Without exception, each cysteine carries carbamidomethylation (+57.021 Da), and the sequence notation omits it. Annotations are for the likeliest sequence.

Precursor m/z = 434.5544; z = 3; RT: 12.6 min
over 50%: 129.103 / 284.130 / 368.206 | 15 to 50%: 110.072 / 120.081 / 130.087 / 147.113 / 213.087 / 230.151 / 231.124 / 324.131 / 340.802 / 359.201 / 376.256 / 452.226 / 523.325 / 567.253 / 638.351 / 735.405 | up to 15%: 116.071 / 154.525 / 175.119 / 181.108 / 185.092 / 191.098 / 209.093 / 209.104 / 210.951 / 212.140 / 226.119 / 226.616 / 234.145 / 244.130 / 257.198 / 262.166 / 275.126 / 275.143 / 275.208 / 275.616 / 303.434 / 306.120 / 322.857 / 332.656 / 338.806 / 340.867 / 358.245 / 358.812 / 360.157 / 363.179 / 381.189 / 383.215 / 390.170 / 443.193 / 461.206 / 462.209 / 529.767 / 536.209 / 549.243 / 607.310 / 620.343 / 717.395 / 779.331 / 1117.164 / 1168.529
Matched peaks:
mz,ion
147.113,y1+ +K
275.208,y2+ +K
376.256,y3+ +T
523.325,y4+ +F
262.166,y4++
638.351,y5+ +D
735.405,y6+ +P
368.206,y6++
529.767,y9++ +HAD
244.130,b2+ +DK
381.189,b3+ +H
191.098,b3++
452.226,b4+ +A
226.616,b4++
567.253,b5+ +D
284.130,b5++
332.656,b6++ +P
779.331,b7+ +D
390.170,b7++
129.103,y1-H2O+
130.087,y1-NH3+
257.198,y2-H2O+
358.245,y3-H2O+
620.343,y5-H2O+
717.395,y6-H2O+
359.201,y6-H2O++
226.119,b2-H2O+
363.179,b3-H2O+
549.243,b5-H2O+
275.126,b5-H2O++
275.616,b5-NH3++
181.108,int(HA-CO)
185.092,int(DP-CO)
209.104,int(HA)
212.140,int(TK-H2O)
213.087,int(DP)
230.151,int(TK)
324.131,int(HAD)
360.157,int(PDF)
461.206,int(PDFT)
110.072,H immonium
120.081,F immonium
Candidate: DKHADPDFTKK
Probability correct: 0.99
Lower-ranked matches: none close
Mods: none
Elemental formula: C57H88N16O19
Explained intensity: 82%
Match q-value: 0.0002
Residues whose order the peaks leave open: D1-K2

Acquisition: Digested with trypsin. The mass spectrometer was Q Exactive HF-X.